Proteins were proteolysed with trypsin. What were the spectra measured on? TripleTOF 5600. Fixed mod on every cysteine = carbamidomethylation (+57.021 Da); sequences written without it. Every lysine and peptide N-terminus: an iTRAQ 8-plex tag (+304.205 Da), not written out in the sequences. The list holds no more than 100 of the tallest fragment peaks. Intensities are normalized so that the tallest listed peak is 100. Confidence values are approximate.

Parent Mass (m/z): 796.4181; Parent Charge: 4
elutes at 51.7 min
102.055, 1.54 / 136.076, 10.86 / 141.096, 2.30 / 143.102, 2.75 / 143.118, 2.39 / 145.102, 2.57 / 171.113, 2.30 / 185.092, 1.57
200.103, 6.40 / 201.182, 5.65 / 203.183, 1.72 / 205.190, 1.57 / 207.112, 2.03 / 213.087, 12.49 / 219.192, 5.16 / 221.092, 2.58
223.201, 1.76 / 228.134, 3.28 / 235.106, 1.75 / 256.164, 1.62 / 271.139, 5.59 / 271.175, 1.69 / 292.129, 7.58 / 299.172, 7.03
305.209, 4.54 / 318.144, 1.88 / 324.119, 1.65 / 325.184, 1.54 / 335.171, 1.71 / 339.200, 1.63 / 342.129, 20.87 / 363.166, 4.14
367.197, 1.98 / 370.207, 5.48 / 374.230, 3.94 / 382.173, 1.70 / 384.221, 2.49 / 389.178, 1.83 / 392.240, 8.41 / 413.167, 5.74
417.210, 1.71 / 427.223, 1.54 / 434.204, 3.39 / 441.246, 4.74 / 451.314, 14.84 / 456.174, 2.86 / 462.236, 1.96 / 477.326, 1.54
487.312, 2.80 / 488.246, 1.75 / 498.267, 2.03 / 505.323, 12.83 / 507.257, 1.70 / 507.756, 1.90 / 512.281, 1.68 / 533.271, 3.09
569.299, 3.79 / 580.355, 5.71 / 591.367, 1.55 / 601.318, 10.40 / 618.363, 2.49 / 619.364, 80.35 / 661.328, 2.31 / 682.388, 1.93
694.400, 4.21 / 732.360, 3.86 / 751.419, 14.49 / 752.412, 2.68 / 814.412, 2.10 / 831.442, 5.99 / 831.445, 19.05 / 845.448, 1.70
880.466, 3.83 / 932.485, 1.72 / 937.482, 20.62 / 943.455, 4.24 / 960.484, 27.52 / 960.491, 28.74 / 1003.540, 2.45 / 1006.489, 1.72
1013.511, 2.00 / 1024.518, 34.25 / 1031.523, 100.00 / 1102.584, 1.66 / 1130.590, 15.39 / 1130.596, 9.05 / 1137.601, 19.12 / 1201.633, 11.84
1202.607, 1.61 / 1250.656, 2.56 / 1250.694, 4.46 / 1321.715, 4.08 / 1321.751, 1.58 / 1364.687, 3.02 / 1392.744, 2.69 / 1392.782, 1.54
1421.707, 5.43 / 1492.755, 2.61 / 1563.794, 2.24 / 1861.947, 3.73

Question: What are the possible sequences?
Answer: {"SINPDEAVAYGAAVQAAILSGEGNEK": 0.85, "SINPDEAVAYGAAVQAAILSGEGDQK": 0.10}
Different peptides fit this precursor.

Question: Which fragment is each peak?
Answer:
y1 451.314
y2 580.355
y3 694.400
y4 751.419
y5 880.466
y6 937.482
y7 1024.518
y8 1137.601
y8++ 569.299
y9 1250.694
y10 1321.715
y11 1392.782
b1 392.240
b2 505.323
b3 619.364
b5 831.445
b6 960.491
b7 1031.523
b8 1130.596
b9 1201.633
b10 1364.687
b11 1421.707
b12 1492.755
b13 1563.794
b16 1861.947
y7-H2O 1006.489
y12-NH3++ 752.412
b2-H2O 487.312
b5-NH3 814.412
b6-NH3 943.455
b7-H2O 1013.511
a2 477.326
a3 591.367
AV-CO internal 143.118
AV internal 171.113
PD-CO internal 185.092
QA internal 200.103
AY-CO internal 207.112
PD internal 213.087
YG internal 221.092
IN internal 228.134
AY internal 235.106
AAI internal 256.164
QAA internal 271.139
AYG internal 292.129
PDE-H2O internal 324.119
INP internal 325.184
PDE internal 342.129
AYGA internal 363.166
AAVQ internal 370.207
QAAI internal 384.221
PDEA internal 413.167
immonium E 102.055
immonium Y 136.076
intact tag 305.209